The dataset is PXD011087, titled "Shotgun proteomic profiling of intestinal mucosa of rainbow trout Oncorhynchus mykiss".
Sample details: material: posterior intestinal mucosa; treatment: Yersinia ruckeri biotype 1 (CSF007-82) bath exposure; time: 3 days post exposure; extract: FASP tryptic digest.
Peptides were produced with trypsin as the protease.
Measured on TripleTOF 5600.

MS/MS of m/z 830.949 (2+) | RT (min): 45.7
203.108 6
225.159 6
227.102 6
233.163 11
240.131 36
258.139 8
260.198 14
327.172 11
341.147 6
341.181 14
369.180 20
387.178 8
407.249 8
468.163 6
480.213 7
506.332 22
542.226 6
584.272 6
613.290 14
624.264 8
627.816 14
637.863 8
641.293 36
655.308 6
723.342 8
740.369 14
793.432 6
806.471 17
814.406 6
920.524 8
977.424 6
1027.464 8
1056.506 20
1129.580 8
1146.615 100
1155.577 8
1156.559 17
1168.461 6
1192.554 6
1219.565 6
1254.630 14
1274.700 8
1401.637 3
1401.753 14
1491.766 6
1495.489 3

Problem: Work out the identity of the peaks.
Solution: y10 1146.62 | b3-H2O 240.13 | internal PENSNV 641.29 | y4 506.33 | b4-H2O 369.18 | b10 1056.51 | y7 806.47 | b12 1254.63 | y2 260.20 | b12++ 627.82 | b11 1155.58 | y10-NH3 1129.58 | y11++ 637.86 | y8 920.52 | y11 1274.70 | internal PEN 341.15 | y14-H2O++ 793.43 | internal PE 227.10

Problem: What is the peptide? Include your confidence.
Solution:
#1 GLSEKPENSNVVFLK	99%

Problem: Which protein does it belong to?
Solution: Thioredoxin (LOC110500479, A0A8C7T8Z7), residues 102 to 116; it is shared, with other genes numbering 1.

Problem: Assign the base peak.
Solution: You are looking at y10 at m/z 1146.615, which corresponds to the last 10 residues (PENSNVVFLK), charge 1+.

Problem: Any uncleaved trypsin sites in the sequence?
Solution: None present.

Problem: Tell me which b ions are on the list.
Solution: b10, b11 and b12.